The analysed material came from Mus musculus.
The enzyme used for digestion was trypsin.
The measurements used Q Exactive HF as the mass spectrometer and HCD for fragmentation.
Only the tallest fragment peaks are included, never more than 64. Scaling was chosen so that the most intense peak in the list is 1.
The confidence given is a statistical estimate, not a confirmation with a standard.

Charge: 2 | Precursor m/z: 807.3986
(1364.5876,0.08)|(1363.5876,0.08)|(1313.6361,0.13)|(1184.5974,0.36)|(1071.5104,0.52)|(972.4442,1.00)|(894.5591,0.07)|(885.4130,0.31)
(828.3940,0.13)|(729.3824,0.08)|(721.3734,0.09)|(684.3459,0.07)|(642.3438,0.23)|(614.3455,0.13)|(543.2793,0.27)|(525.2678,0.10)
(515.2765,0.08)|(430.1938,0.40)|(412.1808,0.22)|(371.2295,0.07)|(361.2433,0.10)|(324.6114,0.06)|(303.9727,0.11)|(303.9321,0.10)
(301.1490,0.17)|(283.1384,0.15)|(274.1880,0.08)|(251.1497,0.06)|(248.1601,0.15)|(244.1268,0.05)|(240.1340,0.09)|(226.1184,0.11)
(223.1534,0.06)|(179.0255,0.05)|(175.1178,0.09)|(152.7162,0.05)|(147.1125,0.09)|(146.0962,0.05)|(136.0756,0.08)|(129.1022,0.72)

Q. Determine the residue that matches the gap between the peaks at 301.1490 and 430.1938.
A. A residue mass of 129.0426, that of glutamate (E), matches the observed gap of 129.0448.

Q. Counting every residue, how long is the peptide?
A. Its length is 15 residues.

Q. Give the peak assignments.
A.
y9	972.4442
y1-H2O	129.1022
y10	1071.5104
b4	430.1938
y11	1184.5974
y8	885.4130
b5	543.2793
b6	642.3438
b4-H2O	412.1808
b3	301.1490
y2	248.1601
b3-H2O	283.1384
y12	1313.6361
y7	828.3940
b5-H2O	525.2678
y3	361.2433
y13²⁺	721.3734
y1	147.1125
Imm-Y	136.0756
b7	729.3824
y5	684.3459
int(KEL)	371.2295
int(DK)	244.1268

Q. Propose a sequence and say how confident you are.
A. GDKELVSGGSC(+57.02)YITK
Probability correct: 0.99

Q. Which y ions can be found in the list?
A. y1, y2, y3, y5, y7, y8, y9, y10, y11, y12 and y13.

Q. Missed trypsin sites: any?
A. The count is 1, after K3.